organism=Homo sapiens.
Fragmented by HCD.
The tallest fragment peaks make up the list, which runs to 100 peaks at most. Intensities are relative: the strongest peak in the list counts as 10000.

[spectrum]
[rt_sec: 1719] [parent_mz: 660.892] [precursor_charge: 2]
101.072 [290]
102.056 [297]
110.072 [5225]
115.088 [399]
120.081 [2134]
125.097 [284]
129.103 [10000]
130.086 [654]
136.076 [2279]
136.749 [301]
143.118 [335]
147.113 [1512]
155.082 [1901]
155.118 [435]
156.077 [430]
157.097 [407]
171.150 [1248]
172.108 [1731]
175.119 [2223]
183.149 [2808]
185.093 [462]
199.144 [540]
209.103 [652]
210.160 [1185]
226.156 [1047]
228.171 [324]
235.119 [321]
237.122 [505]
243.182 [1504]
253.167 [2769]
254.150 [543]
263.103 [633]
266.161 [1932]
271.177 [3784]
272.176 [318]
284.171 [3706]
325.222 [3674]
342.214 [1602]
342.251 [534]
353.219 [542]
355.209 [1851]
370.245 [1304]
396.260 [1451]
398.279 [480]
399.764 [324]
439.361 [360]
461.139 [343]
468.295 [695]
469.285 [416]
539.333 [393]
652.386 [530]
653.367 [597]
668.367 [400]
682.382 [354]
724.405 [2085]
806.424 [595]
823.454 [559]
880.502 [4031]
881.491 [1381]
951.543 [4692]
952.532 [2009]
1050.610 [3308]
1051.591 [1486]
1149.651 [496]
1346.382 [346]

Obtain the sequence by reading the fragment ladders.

Precursor at m/z 660.892 and 2+, hence neutral mass 1319.769 Da.

From the C-terminus, the y series, with water plus one proton (19.018) as its origin:
y1 147.113: +128.095 = K
y2 284.171: +137.058 = H
y3 355.209: +71.038 = A
y4 468.295: +113.086 = L/I
y5 539.333: +71.038 = A
y6 653.367: +114.034 = N
y7 724.405: +71.038 = A
y? 880.502: +156.097 = possibly R, or G + V (order not shown)
y? 951.543: +71.041 = A
y? 1050.610: +99.067 = V
What is left from the last y ion to MH+: 270.17 = an open gap

b ions: N-terminus first, starting mass one proton (1.007):
b1 172.108: +171.101 = K with the terminal +43.01
b2 271.177: +99.069 = V
b3 370.245: +99.068 = V

So far the sequence reads (+43.01)-KVVA[gap 156.097]ANALAHK, with masses in place of the unread parts. Each L may be isoleucine.

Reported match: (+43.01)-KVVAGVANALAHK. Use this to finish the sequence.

GV accounts for the 156.097 gap (calc. 156.090).
Calculated mass 1319.767 Da; observed 1319.769 Da.

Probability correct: 0.99
Fragment assignments:
147.11	y1
284.17	y2
355.21	y3
468.30	y4
539.33	y5
653.37	y6
724.41	y7
880.50	y9
951.54	y10
1050.61	y11
172.11	b1
271.18	b2
370.25	b3
129.10	y1-H2O
130.09	y1-NH3
266.16	y2-H2O
253.17	b2-H2O
254.15	b2-NH3
353.22	b3-NH3
243.18	a2
342.25	a3
652.39	precursor-NH3 2+
157.10	GV internal
171.15	VV-CO internal
199.14	VV internal
209.10	AH internal
110.07	imm(H)